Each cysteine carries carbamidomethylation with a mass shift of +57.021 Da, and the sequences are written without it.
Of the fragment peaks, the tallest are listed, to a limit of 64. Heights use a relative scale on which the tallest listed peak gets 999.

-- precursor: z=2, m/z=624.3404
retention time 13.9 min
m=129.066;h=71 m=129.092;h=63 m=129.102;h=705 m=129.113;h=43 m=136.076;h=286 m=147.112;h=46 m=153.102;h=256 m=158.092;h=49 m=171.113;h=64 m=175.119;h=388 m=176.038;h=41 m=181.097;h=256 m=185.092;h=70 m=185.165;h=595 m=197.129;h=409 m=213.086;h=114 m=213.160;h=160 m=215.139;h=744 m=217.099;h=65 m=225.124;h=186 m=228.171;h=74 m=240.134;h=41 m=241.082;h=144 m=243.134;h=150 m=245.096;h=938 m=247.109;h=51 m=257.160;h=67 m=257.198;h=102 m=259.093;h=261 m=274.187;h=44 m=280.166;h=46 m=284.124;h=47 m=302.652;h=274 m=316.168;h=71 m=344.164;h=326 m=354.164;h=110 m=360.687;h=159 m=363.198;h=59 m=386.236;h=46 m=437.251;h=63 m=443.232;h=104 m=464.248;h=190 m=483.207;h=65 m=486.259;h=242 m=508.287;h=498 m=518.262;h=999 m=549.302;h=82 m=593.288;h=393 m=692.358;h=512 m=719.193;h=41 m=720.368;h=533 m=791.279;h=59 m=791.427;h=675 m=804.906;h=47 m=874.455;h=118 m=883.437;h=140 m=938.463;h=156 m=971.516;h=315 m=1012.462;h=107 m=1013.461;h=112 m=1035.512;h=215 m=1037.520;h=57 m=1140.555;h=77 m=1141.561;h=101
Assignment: LVPM[+15.9949]VVETTSR
ID confidence: 99%
Alternative assignments: none found
Monoisotopic mass: 1246.6591 Da
Intensity explained: 40%
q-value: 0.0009
Protein: ATP-dependent Clp protease proteolytic subunit (LOC100822145, I1IBV3)
Location: 78-88
Organism: Brachypodium distachyon
Termini: one end was not made by the enzyme
Fragment matches:
m=129.066;h=71 [unassigned] m=129.092;h=63 [unassigned] m=129.102;h=705 [unassigned] m=129.113;h=43 [imm. R] m=136.076;h=286 [unassigned] m=147.112;h=46 [unassigned] m=153.102;h=256 [unassigned] m=158.092;h=49 [y1-NH3] m=171.113;h=64 [unassigned] m=175.119;h=388 [y1] m=176.038;h=41 [unassigned] m=181.097;h=256 [unassigned] m=185.092;h=70 [unassigned] m=185.165;h=595 [a2] m=197.129;h=409 [unassigned] m=213.086;h=114 [unassigned] m=213.160;h=160 [b2] m=215.139;h=744 [unassigned] m=217.099;h=65 [unassigned] m=225.124;h=186 [unassigned] m=228.171;h=74 [unassigned] m=240.134;h=41 [unassigned] m=241.082;h=144 [unassigned] m=243.134;h=150 [unassigned] m=245.096;h=938 [unassigned] m=247.109;h=51 [unassigned] m=257.160;h=67 [unassigned] m=257.198;h=102 [unassigned] m=259.093;h=261 [unassigned] m=274.187;h=44 [unassigned] m=280.166;h=46 [unassigned] m=284.124;h=47 [unassigned] m=302.652;h=274 [unassigned] m=316.168;h=71 [unassigned] m=344.164;h=326 [internal VPM[+15.9949]] m=354.164;h=110 [unassigned] m=360.687;h=159 [unassigned] m=363.198;h=59 [y3] m=386.236;h=46 [unassigned] m=437.251;h=63 [unassigned] m=443.232;h=104 [internal VPM[+15.9949]V] m=464.248;h=190 [y4] m=483.207;h=65 [unassigned] m=486.259;h=242 [y9-CH4SO++] m=508.287;h=498 [unassigned] m=518.262;h=999 [y9++] m=549.302;h=82 [unassigned] m=593.288;h=393 [y5] m=692.358;h=512 [y6] m=719.193;h=41 [unassigned] m=720.368;h=533 [unassigned] m=791.279;h=59 [unassigned] m=791.427;h=675 [y7] m=804.906;h=47 [unassigned] m=874.455;h=118 [unassigned] m=883.437;h=140 [unassigned] m=938.463;h=156 [y8] m=971.516;h=315 [y9-CH4SO] m=1012.462;h=107 [unassigned] m=1013.461;h=112 [unassigned] m=1035.512;h=215 [y9] m=1037.520;h=57 [unassigned] m=1140.555;h=77 [unassigned] m=1141.561;h=101 [unassigned]

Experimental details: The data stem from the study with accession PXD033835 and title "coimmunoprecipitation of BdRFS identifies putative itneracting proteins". The sample material stems from Brachypodium distachyon. Conditions of this sample: material: leaf; health: healthy; extract: co-immunoprecipitation eluate, in-gel trypsin digest. The protein sample was treated with trypsin for digestion. The peptide ions were fragmented by HCD; the mass spectrometer was Q Exactive HF.